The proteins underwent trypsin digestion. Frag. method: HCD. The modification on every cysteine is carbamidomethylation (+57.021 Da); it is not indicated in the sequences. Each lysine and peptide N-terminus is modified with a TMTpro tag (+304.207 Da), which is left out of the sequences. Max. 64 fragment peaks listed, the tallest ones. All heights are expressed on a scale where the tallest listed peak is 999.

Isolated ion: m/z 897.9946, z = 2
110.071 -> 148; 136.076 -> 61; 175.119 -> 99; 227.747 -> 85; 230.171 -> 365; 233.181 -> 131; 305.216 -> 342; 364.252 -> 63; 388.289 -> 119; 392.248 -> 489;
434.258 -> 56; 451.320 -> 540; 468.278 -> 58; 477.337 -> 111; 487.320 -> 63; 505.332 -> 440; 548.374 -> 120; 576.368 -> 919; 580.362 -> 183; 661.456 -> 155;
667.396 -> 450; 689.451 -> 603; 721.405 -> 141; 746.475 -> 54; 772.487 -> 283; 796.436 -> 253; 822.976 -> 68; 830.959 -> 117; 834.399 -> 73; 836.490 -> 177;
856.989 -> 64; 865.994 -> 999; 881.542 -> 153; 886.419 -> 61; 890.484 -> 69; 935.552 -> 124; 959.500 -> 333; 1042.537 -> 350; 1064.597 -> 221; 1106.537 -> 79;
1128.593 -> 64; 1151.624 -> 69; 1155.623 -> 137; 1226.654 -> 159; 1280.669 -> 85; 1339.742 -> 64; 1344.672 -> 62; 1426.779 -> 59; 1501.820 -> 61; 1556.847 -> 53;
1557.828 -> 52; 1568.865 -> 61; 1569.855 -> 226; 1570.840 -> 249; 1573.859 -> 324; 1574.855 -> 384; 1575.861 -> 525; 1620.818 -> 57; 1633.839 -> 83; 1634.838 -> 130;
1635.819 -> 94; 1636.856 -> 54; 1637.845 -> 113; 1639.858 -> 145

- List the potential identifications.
  SLALM(ox)YESEK (99%)

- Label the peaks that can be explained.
  Y immonium at 136.076; cleaved tag at 305.216; a_1 at 364.252; b_1 at 392.248; y_1 at 451.320; a_2 at 477.337; b_2-18 at 487.320; b_2 at 505.332; a_3 at 548.374; b_3 at 576.368; y_2 at 580.362; a_4 at 661.456; y_3 at 667.396; b_4 at 689.451; b_5-64 at 772.487; y_4 at 796.436; b_5 at 836.490; p-64^2+ at 865.994; b_6-64 at 935.552; y_5 at 959.500; y_6-64 at 1042.537; b_7-64 at 1064.597; y_6 at 1106.537; b_7 at 1128.593; b_8-64 at 1151.624; y_7-64 at 1155.623; y_8-64 at 1226.654; b_9-64 at 1280.669; y_9-64 at 1339.742; b_9 at 1344.672

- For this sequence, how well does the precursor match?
  Taking 897.9938 as the calculated m/z, the error equals +0.9 ppm.

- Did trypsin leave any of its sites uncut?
  It has none.